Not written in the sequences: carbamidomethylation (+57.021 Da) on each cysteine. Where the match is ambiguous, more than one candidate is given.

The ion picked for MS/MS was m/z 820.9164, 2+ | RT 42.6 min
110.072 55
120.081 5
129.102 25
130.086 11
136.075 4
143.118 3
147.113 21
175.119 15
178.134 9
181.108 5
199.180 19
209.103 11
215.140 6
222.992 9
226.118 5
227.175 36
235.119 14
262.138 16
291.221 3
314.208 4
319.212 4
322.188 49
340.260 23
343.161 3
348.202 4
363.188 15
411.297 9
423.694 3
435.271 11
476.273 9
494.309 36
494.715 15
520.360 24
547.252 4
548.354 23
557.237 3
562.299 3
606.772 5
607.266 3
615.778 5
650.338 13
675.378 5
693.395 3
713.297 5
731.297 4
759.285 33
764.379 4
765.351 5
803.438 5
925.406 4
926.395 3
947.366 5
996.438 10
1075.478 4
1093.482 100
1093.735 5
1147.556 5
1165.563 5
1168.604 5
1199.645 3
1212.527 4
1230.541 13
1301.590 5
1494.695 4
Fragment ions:
110.072: imm(H)
129.102: y1-18
130.086: y1-17
147.113: y1
181.108: internal AH-28
199.180: a2
209.103: internal AH
215.140: internal LT
227.175: b2
235.119: internal HP
262.138: y2
322.188: internal LAH
340.260: b3
363.188: y3
411.297: b4
435.271: internal LLAH
476.273: y4
520.360: a5
547.252: y10^2
548.354: b5
606.772: y11-18^2
607.266: y11-17^2
615.778: y11^2
650.338: y6
764.379: y14^2
765.351: y7
925.406: y8
996.438: y9
1075.478: y10-18
1093.482: y10
1147.556: b11-18
1165.563: b11
1212.527: y11-18
1230.541: y11
1301.590: y12
Peptide call: LLLAHPACDSSLTDK, 0.99
Elemental formula: C70H117N19O24S; Theoretical neutral mass: 1639.8240 Da; Matched intensity: 73%; Cleavages seen: 13 of 14; Taxon: Homo sapiens; Order not shown by the fragments: none

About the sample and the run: Sample from Homo sapiens. Conditions of this sample: material: liver tissue; method: LC-MS/MS, Q Exactive HF. Proteolytic enzyme: trypsin. Precursor fragmentation: HCD.